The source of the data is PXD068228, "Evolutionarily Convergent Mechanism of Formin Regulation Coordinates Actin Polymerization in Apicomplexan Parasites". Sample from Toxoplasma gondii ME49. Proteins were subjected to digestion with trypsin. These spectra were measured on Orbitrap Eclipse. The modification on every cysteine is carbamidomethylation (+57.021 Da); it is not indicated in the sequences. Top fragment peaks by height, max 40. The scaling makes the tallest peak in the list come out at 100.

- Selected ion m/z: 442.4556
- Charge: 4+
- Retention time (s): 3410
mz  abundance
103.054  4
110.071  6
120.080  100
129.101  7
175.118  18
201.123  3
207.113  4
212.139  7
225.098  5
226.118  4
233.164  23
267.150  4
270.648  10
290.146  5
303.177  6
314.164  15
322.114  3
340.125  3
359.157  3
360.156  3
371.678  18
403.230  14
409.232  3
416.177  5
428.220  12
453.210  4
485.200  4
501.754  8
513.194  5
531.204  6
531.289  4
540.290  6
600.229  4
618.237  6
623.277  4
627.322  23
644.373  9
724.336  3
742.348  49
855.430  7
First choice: DKDGDSFFIDSHIDR
Assignment confidence: almost certain, 99%
Alternatives: none found
Modified residues: none
Calculated monoisotopic mass: 1765.7907 Da
Share of listed intensity explained: 80%
Bonds covered: 12 of 14
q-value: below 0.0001
Source protein: Signal peptidase complex subunit 2 (TGME49_229030, S8GKQ0)
Position in protein: 146-160
Precursor neutral mass: 1765.793 Da
Fragment assignments: 110.071 (immonium H); 120.080 (immonium F); 175.118 (y1); 225.098 (internal SH); 226.118 (b2-H2O); 270.648 (y4++); 290.146 (y2); 314.164 (y5++); 322.114 (internal DSH-H2O); 340.125 (internal DSH); 359.157 (b3); 371.678 (y6++); 403.230 (y3); 416.177 (b4); 428.220 (y7++); 453.210 (internal IDSH); 501.754 (y8++); 513.194 (b5-H2O); 531.204 (b5); 540.290 (y4); 600.229 (b6-H2O); 618.237 (b6); 627.322 (y5); 724.336 (y6-H2O); 742.348 (y6); 855.430 (y7)